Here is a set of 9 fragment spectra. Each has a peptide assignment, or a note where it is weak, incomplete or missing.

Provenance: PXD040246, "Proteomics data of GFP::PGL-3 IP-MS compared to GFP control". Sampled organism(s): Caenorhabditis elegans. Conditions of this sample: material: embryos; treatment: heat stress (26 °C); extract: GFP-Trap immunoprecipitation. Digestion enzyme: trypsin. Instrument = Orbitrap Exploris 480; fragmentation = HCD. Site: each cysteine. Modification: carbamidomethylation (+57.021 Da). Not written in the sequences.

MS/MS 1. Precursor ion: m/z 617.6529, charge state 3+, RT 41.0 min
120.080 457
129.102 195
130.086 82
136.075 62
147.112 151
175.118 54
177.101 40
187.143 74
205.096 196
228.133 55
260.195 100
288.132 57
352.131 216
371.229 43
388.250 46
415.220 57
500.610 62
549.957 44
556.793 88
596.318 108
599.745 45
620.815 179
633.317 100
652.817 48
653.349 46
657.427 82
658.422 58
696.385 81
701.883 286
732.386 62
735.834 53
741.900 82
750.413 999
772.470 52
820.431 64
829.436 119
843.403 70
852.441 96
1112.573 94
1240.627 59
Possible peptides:
  FGM(ox)PPTRFEN(deam)GIVQIK (0.90)
Precursor mass error: -1.5 ppm; Protein match: Uncharacterized protein (C08F8.3, S6FN37); Species: Caenorhabditis elegans
Fragment ions:
120.080 457 Imm-F
129.102 195 y1-H2O
130.086 82 y1-NH3
136.075 62 n/a
147.112 151 y1
175.118 54 n/a
177.101 40 a2
187.143 74 n/a
205.096 196 b2
228.133 55 int VQ
260.195 100 y2
288.132 57 b3-CH4SO
352.131 216 b3
371.229 43 y3-NH3
388.250 46 y3
415.220 57 n/a
500.610 62 y13 3+
549.957 44 n/a
556.793 88 n/a
596.318 108 prec-CH4SO 3+
599.745 45 n/a
620.815 179 n/a
633.317 100 n/a
652.817 48 n/a
653.349 46 y11 2+
657.427 82 y6
658.422 58 n/a
696.385 81 n/a
701.883 286 y12 2+
732.386 62 n/a
735.834 53 n/a
741.900 82 y13-NH3 2+
750.413 999 y13 2+
772.470 52 n/a
820.431 64 n/a
829.436 119 n/a
843.403 70 n/a
852.441 96 y15 2+
1112.573 94 n/a
1240.627 59 n/a

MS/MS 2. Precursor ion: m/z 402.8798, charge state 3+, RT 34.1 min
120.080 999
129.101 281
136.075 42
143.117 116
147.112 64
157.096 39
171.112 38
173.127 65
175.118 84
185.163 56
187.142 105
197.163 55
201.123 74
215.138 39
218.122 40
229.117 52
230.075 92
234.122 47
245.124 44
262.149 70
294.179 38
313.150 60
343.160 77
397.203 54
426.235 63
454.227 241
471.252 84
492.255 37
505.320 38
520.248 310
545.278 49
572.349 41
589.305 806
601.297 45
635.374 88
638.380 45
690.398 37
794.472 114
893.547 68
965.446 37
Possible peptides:
  KLDNFPT(-h2o)FSR (0.85)
Precursor mass error: -1.4 ppm; Protein match: Probable U2 small nuclear ribonucleoprotein A' (mog-2, Q9BLB6); Species: Caenorhabditis elegans
Fragment ions:
120.080 999 Imm-F
129.101 281 n/a
136.075 42 n/a
143.117 116 n/a
147.112 64 n/a
157.096 39 n/a
171.112 38 n/a
173.127 65 n/a
175.118 84 y1
185.163 56 n/a
187.142 105 n/a
197.163 55 n/a
201.123 74 int LD-CO
215.138 39 n/a
218.122 40 n/a
229.117 52 int LD
230.075 92 int DN
234.122 47 n/a
245.124 44 y2-NH3
262.149 70 y2
294.179 38 n/a
313.150 60 n/a
343.160 77 int LDN
397.203 54 prec-NH3 3+
426.235 63 n/a
454.227 241 b4-NH3
471.252 84 b4
492.255 37 y4
505.320 38 n/a
520.248 310 n/a
545.278 49 n/a
572.349 41 n/a
589.305 806 y5
601.297 45 b5-NH3
635.374 88 n/a
638.380 45 n/a
690.398 37 n/a
794.472 114 n/a
893.547 68 n/a
965.446 37 y8

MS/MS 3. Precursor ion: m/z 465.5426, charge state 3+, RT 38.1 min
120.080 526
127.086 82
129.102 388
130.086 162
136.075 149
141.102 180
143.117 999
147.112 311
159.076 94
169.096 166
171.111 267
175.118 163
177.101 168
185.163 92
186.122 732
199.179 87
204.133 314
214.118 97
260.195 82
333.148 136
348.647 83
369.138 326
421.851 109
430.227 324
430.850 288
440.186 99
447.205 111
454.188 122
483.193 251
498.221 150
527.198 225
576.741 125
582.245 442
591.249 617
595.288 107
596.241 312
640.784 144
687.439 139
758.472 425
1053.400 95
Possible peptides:
  NVGELADLDPEGK + a calcium ion in place of two protons (+37.947 Da) (site open) (0.90)
Protein match: Probable arginine kinase ZC434.8 (ZC434.8, Q27535); Species: Caenorhabditis elegans
Fragment ions:
120.080 526 n/a
127.086 82 n/a
129.102 388 y1-H2O
130.086 162 y1-NH3
136.075 149 n/a
141.102 180 n/a
143.117 999 n/a
147.112 311 y1
159.076 94 n/a
169.096 166 n/a
171.111 267 n/a
175.118 163 n/a
177.101 168 n/a
185.163 92 n/a
186.122 732 a2
199.179 87 n/a
204.133 314 y2
214.118 97 b2
260.195 82 n/a
333.148 136 n/a
348.647 83 y6 2+
369.138 326 n/a
421.851 109 n/a
430.227 324 y4
430.850 288 n/a
440.186 99 n/a
447.205 111 n/a
454.188 122 n/a
483.193 251 n/a
498.221 150 y9 2+
527.198 225 n/a
576.741 125 n/a
582.245 442 y11-H2O 2+
591.249 617 y11 2+
595.288 107 n/a
596.241 312 n/a
640.784 144 y12 2+
687.439 139 n/a
758.472 425 n/a
1053.400 95 n/a

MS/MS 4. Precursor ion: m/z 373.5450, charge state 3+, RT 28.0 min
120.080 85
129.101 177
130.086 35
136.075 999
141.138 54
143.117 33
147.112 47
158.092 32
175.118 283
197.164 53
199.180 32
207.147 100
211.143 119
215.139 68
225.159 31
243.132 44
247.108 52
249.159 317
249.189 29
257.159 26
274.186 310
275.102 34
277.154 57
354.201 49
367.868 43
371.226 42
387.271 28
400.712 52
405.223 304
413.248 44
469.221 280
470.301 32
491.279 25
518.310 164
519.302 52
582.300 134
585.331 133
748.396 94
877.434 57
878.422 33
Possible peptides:
  KIEYDT(-h2o)LVR (0.75)
  KIEYD(-h2o)TLVR (0.15)
Protein match: Obg-like ATPase 1 (ola-1, P91917); Species: Caenorhabditis elegans
Fragment ions for the leading candidate:
120.080 85 n/a
129.101 177 n/a
130.086 35 n/a
136.075 999 Imm-Y
141.138 54 n/a
143.117 33 n/a
147.112 47 n/a
158.092 32 y1-NH3
175.118 283 y1
197.164 53 n/a
199.180 32 n/a
207.147 100 n/a
211.143 119 n/a
215.139 68 int IE-CO
225.159 31 b2-NH3
243.132 44 int IE
247.108 52 n/a
249.159 317 n/a
249.189 29 n/a
257.159 26 y2-NH3
274.186 310 y2
275.102 34 n/a
277.154 57 n/a
354.201 49 b3-NH3
367.868 43 prec-NH3 3+
371.226 42 b3
387.271 28 y3
400.712 52 n/a
405.223 304 n/a
413.248 44 n/a
469.221 280 n/a
470.301 32 y4
491.279 25 n/a
518.310 164 n/a
519.302 52 n/a
582.300 134 n/a
585.331 133 y5
748.396 94 y6
877.434 57 y7
878.422 33 n/a

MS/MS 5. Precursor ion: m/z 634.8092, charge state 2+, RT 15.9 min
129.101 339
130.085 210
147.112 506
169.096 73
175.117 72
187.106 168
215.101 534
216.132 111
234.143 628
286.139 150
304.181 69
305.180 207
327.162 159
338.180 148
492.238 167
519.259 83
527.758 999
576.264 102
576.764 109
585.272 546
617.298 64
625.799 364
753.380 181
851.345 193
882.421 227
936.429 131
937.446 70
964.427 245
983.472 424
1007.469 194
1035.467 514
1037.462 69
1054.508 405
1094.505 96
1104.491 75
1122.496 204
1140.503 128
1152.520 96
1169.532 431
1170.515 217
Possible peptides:
  VDATENQALASK plus a sodium ion in place of a proton (+21.982 Da), site not determined (0.90)
Protein match: Protein disulfide-isomerase 1 (pdi-1, Q17967); Species: Caenorhabditis elegans
Fragment ions:
129.101 339 y1-H2O
130.085 210 y1-NH3
147.112 506 y1
169.096 73 n/a
175.117 72 n/a
187.106 168 a2
215.101 534 b2
216.132 111 y2-H2O
234.143 628 y2
286.139 150 b3
304.181 69 n/a
305.180 207 y3
327.162 159 n/a
338.180 148 n/a
492.238 167 y9 2+
519.259 83 n/a
527.758 999 y10 2+
576.264 102 y11-H2O 2+
576.764 109 y11-H2O 2+ iso1
585.272 546 y11 2+
617.298 64 n/a
625.799 364 prec-H2O 2+
753.380 181 n/a
851.345 193 b8
882.421 227 y8
936.429 131 a9
937.446 70 n/a
964.427 245 b9
983.472 424 y9
1007.469 194 a10
1035.467 514 b10
1037.462 69 n/a
1054.508 405 y10
1094.505 96 a11
1104.491 75 b11-H2O
1122.496 204 b11
1140.503 128 n/a
1152.520 96 n/a
1169.532 431 y11
1170.515 217 n/a

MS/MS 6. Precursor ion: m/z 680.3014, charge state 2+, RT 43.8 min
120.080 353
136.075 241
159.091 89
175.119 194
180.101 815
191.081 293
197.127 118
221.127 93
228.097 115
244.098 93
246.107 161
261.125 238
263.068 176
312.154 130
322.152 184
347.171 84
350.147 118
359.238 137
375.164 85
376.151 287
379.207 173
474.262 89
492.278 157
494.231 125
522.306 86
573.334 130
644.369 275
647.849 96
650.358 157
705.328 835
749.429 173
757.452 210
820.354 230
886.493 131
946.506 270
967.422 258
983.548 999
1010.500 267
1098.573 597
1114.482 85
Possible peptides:
  SGTFFDPNN(deam)GFR (0.98)
Precursor mass error: -0.6 ppm; Protein match: PAN2-PAN3 deadenylation complex subunit PAN3 (panl-3, P34653); Species: Caenorhabditis elegans
Fragment ions:
120.080 353 Imm-F
136.075 241 n/a
159.091 89 n/a
175.119 194 y1
180.101 815 n/a
191.081 293 n/a
197.127 118 n/a
221.127 93 n/a
228.097 115 b3-H2O
244.098 93 n/a
246.107 161 b3
261.125 238 n/a
263.068 176 n/a
312.154 130 n/a
322.152 184 n/a
347.171 84 n/a
350.147 118 n/a
359.238 137 n/a
375.164 85 b4-H2O
376.151 287 n/a
379.207 173 y3
474.262 89 n/a
492.278 157 n/a
494.231 125 y4
522.306 86 n/a
573.334 130 n/a
644.369 275 n/a
647.849 96 n/a
650.358 157 n/a
705.328 835 y6
749.429 173 n/a
757.452 210 n/a
820.354 230 y7
886.493 131 n/a
946.506 270 n/a
967.422 258 y8
983.548 999 n/a
1010.500 267 n/a
1098.573 597 n/a
1114.482 85 y9

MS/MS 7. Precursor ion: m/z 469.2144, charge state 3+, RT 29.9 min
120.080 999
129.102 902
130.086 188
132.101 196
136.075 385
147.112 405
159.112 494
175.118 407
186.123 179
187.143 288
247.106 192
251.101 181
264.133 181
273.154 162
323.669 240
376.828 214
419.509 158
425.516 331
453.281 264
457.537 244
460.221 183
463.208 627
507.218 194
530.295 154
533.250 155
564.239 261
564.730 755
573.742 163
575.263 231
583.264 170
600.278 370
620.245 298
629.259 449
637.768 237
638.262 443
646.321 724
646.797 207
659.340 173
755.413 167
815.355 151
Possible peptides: not identified

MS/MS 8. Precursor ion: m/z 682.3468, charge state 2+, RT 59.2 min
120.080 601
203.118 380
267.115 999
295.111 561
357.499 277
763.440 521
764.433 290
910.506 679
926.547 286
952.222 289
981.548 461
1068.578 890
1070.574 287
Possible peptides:
  M(ox)FSAFSFQLLR with an M+1 precursor (0.90)
Protein match: Uncharacterized helicase C28H8.3 (C28H8.3, Q09475); Species: Caenorhabditis elegans
Fragment ions:
120.080 601 Imm-F
203.118 380 n/a
267.115 999 a2
295.111 561 b2
357.499 277 n/a
763.440 521 y6
764.433 290 n/a
910.506 679 y7
926.547 286 n/a
952.222 289 n/a
981.548 461 y8
1068.578 890 y9
1070.574 287 n/a

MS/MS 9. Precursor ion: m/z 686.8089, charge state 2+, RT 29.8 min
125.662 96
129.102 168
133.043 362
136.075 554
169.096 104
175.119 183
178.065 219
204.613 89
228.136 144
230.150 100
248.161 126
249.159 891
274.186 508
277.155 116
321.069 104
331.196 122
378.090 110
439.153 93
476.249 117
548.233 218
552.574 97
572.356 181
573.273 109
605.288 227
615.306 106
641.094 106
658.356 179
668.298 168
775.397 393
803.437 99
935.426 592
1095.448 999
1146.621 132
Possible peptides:
  YICCGLESDVR with an M+1 precursor (0.99)
Protein match: BPTI/Kunitz inhibitor domain-containing protein (CELE_K10D3.4, Q21418); Species: Caenorhabditis elegans
Fragment ions:
125.662 96 n/a
129.102 168 n/a
133.043 362 Imm-C(cam)
136.075 554 Imm-Y
169.096 104 n/a
175.119 183 y1
178.065 219 n/a
204.613 89 n/a
228.136 144 n/a
230.150 100 n/a
248.161 126 n/a
249.159 891 a2
274.186 508 y2
277.155 116 b2
321.069 104 int CC
331.196 122 n/a
378.090 110 int CCG
439.153 93 n/a
476.249 117 y4
548.233 218 y9 2+
552.574 97 n/a
572.356 181 n/a
573.273 109 n/a
605.288 227 y5
615.306 106 n/a
641.094 106 n/a
658.356 179 n/a
668.298 168 n/a
775.397 393 y7
803.437 99 n/a
935.426 592 y8
1095.448 999 y9
1146.621 132 n/a